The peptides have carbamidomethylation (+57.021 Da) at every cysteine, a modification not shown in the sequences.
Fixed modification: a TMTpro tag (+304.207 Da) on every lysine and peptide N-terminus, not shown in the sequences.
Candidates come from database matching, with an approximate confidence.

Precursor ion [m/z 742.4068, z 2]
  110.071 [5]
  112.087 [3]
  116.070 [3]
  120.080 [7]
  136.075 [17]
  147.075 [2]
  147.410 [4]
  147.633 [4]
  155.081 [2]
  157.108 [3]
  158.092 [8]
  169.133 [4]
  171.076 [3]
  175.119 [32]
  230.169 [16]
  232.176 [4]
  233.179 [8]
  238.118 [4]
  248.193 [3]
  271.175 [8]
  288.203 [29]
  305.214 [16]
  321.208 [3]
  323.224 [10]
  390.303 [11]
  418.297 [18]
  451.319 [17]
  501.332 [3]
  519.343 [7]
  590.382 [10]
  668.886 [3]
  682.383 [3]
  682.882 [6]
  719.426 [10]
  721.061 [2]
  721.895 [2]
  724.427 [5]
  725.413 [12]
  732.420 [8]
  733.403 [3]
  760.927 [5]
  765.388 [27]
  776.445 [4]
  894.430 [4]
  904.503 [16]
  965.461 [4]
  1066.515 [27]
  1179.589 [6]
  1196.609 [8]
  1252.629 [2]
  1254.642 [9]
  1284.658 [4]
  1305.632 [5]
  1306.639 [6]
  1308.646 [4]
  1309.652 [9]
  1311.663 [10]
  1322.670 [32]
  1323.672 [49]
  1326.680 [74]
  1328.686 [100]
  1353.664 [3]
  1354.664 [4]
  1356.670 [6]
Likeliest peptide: ITAQ(deam)GQYELR
How sure: 0.99
Modifications: deamidation on Q4; Chemical formula: C59[13C]7H107N15[15N]2O21; Calculated mass: 1482.8003 Da; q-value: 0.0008; Protein: Tenascin (TNC, P24821); Position in protein: 2064-2073; Protein's organism: Homo sapiens; Observed mass: 1482.799 Da
Peak annotations: 112.087 [R-NH3 immonium]; 136.075 [Y immonium]; 157.108 [y1-H2O]; 158.092 [y1-NH3]; 175.119 [y1]; 271.175 [y2-NH3]; 288.203 [y2]; 305.214 [tag ion]; 390.303 [a1]; 418.297 [b1]; 501.332 [b2-H2O]; 519.343 [b2]; 590.382 [b3]; 719.426 [b4]; 733.403 [p-H2O^2]; 765.388 [y6]; 776.445 [b5]; 894.430 [y7]; 904.503 [b6]; 965.461 [y8]; 1066.515 [y9]; 1179.589 [b8-NH3]; 1196.609 [b8]

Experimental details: Organism(s): Homo sapiens. The protein sample was treated with trypsin for digestion. Precursors were fragmented using HCD; instrument: Orbitrap Exploris 480.